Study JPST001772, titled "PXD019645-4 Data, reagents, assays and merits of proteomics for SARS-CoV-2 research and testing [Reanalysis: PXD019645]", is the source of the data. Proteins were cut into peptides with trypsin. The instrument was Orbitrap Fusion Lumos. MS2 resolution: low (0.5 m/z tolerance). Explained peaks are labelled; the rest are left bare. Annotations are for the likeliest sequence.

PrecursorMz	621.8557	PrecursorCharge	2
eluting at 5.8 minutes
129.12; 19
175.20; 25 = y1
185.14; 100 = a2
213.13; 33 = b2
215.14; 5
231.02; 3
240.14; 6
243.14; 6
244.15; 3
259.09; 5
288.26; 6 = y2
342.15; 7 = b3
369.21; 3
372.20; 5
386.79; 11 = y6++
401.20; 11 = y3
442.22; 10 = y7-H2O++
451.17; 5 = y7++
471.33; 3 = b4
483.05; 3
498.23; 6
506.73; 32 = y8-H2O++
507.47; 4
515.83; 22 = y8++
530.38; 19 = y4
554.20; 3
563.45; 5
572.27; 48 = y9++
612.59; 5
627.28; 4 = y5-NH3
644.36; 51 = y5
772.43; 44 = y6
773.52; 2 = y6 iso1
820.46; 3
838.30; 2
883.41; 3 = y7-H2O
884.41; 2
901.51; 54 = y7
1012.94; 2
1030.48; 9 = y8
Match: VIEEKNELIR
Assignment confidence: 0.99
Monoisotopic mass: 1241.6980 Da
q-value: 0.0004
Observed mass: 1241.697 Da